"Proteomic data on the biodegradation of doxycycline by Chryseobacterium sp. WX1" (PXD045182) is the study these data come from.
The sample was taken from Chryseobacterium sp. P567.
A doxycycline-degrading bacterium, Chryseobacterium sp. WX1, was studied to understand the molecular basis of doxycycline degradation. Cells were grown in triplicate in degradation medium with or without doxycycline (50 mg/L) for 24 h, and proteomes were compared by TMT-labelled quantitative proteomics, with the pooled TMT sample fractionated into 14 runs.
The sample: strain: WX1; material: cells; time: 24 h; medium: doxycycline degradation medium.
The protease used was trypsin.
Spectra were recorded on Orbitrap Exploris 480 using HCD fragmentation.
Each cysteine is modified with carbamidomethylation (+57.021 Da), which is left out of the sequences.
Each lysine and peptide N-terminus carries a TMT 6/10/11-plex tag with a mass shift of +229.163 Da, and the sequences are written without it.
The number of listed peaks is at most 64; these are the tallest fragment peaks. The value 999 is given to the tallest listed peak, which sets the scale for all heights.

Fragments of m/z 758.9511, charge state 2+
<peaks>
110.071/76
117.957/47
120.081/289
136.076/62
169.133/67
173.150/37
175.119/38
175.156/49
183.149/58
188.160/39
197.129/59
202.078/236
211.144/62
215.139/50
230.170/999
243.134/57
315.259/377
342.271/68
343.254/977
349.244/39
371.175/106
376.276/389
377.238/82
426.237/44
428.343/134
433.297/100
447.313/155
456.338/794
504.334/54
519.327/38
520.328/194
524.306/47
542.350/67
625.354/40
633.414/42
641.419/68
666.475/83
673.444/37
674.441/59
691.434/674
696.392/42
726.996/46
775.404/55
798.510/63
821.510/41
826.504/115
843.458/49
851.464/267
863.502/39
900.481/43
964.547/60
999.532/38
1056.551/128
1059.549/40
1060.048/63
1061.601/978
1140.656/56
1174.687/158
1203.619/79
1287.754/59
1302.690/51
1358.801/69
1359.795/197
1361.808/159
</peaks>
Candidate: FFTAFGIQK
Posterior probability: 0.90
Other possibilities: none in contention
Molecular formula: C69[13C]8H115N13[15N]2O16
Calculated monoisotopic mass: 1515.8855 Da
Precursor mass error: +1.4 ppm
Cleavages seen: 8 of 8
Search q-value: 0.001
Measured neutral mass: 1515.888 Da
Order not fixed by the main ion series: none
Peak annotations: imm F (120.08); tag ion (230.17); a1 (349.24); y1 (376.28); b1 (377.24); y2 (504.33); b2 (524.31); b3 (625.35); y4 (674.44); b4 (696.39); y5 (821.51); b5 (843.46); b6 (900.48); y8 (1140.66)